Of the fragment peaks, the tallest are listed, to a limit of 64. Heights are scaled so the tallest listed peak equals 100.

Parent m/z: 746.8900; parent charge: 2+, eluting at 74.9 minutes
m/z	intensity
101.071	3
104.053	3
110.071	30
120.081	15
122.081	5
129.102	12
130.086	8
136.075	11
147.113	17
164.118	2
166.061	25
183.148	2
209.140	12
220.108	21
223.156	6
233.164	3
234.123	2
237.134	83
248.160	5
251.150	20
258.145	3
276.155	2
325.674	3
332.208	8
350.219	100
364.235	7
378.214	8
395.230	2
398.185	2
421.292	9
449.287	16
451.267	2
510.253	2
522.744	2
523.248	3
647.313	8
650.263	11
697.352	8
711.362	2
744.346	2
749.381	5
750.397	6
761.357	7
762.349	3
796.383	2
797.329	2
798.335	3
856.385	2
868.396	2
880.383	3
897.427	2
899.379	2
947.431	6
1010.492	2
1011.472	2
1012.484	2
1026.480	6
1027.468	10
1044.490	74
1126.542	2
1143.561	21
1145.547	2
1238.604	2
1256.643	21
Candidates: {"VHLVPWNHDFTK": "99%"}
PTMs: none; Formula: C71H101N19O17; Calculated mass: 1491.7623 Da; Error: +2.1 ppm; Intensity explained: 76%; Order not fixed by the main ion series: none
Fragment assignments:
imm. H 110.071
imm. F 120.081
y_1-H2O 129.102
y_1-NH3 130.086
y_1 147.113
a_2 209.140
internal HL-CO 223.156
b_2 237.134
y_2 248.160
internal HL 251.150
b_3-H2O 332.208
b_3 350.219
y_3 395.230
internal PWN 398.185
a_4 421.292
b_4 449.287
y_4 510.253
y_8 2+ 522.744
y_8 2+ M+1 523.248
y_5 647.313
y_11 2+ 697.352
y_6 761.357
y_7 947.431
y_8-H2O 1026.480
y_8-NH3 1027.468
y_8 1044.490
y_9 1143.561
y_10 1256.643

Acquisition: The sample is from Homo sapiens. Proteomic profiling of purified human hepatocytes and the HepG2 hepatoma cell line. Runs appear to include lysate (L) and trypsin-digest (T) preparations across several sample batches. Sample conditions: method: Q Exactive, LC-MS/MS. These are HCD spectra.